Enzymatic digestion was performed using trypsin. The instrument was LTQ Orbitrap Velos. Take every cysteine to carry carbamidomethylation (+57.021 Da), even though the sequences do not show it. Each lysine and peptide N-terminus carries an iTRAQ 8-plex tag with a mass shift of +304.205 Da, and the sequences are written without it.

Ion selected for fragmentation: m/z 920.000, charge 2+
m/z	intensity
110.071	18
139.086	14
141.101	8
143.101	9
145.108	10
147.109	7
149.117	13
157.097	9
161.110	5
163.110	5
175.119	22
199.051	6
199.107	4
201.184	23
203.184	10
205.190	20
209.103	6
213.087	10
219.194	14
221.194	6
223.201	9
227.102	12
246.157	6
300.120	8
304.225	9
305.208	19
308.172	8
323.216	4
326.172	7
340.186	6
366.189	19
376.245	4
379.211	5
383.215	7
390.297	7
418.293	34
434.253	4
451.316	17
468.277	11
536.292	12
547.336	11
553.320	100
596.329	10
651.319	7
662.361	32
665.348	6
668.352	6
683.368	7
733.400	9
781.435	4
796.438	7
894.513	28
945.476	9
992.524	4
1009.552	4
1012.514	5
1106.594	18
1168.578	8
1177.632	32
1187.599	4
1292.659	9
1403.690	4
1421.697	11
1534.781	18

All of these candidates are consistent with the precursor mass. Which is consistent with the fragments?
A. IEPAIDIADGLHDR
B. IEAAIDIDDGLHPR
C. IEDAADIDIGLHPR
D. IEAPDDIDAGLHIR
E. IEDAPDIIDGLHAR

IEDAPDIIDGLHAR, labeled E. Count of matched b and y ions: 5 for A, 5 for B, 9 for C, 9 for D and 17 for E.

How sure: almost certain
Labelled peaks: {"175.12": "y1", "246.16": "y2", "383.22": "y3", "553.32": "y5", "668.35": "y6", "781.44": "y7", "894.51": "y8", "1009.55": "y9", "1106.59": "y10", "1177.63": "y11", "1292.66": "y12", "1421.70": "y13", "418.29": "b1", "547.34": "b2", "662.36": "b3", "733.40": "b4", "945.48": "b6", "366.19": "y3-NH3", "536.29": "y5-NH3", "651.32": "y6-NH3", "992.52": "y9-NH3", "1403.69": "y13-H2O", "390.30": "a1", "209.10": "int. HA", "213.09": "int. PD", "308.17": "int. GLH", "326.17": "int. PDI", "379.21": "int. GLHA", "110.07": "immonium H"}